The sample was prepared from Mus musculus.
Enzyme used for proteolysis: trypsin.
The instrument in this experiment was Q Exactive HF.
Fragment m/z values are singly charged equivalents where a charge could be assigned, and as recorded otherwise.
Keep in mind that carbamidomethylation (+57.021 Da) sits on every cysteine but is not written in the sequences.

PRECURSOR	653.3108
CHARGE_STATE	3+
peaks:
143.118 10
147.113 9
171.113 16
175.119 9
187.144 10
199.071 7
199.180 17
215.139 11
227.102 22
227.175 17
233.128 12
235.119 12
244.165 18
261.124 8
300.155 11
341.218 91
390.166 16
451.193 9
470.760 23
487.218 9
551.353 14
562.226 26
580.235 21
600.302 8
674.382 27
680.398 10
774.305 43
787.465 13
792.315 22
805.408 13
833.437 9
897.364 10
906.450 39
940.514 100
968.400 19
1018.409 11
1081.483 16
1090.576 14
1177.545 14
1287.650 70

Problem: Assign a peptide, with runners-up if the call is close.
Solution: ESPHEPDPEPYEPIPPK [secure, 99%]

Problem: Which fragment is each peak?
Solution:
* 147.113 = y1
* 171.113 = y3++
* 199.071 = b2-H2O
* 227.102 = int EP
* 233.128 = int PY-CO
* 235.119 = int PH
* 244.165 = y2
* 261.124 = int PY
* 341.218 = y3
* 390.166 = int EPY
* 451.193 = b4
* 470.760 = y8++
* 487.218 = int PEPY
* 551.353 = y5
* 562.226 = b5-H2O
* 580.235 = b5
* 600.302 = int PYEPI
* 680.398 = y6
* 774.305 = b7-H2O
* 792.315 = b7
* 940.514 = y8
* 1018.409 = b9